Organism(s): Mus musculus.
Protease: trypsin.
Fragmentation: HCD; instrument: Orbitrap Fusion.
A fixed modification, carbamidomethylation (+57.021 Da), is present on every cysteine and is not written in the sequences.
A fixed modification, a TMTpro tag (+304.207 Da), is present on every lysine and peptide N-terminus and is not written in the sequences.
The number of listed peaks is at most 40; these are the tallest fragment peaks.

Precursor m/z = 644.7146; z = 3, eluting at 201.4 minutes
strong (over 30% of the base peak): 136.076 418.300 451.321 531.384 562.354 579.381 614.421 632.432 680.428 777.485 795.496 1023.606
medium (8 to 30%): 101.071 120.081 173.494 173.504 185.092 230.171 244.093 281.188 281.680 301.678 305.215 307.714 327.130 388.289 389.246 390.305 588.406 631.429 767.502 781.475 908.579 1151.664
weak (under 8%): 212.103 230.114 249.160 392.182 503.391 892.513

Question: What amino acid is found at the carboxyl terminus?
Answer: Lysine, i.e. K.

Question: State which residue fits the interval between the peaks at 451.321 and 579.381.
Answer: The difference is 128.060, which corresponds to glutamine (Q), residue mass 128.059.

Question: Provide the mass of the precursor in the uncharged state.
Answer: Applying (m/z − 1.00728) × 3 yields 1931.122 Da.

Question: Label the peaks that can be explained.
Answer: 101.071: Q immonium | 136.076: Y immonium | 212.103: int. QT-H2O | 230.114: int. QT | 244.093: int. DQ | 281.680: y2-NH3++ | 305.215: intact tag | 390.305: a1+ | 392.182: int. YLD | 418.300: b1+ | 451.321: y1+ | 503.391: a2+ | 531.384: b2+ | 562.354: y2-NH3+ | 579.381: y2+ | 614.421: b3-H2O+ | 632.432: b3+ | 680.428: y3+ | 767.502: a4+ | 777.485: b4-H2O+ | 781.475: y4+ | 795.496: b4+ | 892.513: y5-NH3+ | 908.579: b5+ | 1023.606: b6+ | 1151.664: b7+

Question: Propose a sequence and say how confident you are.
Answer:
1. LITYLDQTTQK [0.99]

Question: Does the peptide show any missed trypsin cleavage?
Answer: No, none.

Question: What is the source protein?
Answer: Cullin-4B (Cul4b, A2A432), residues 485 to 495.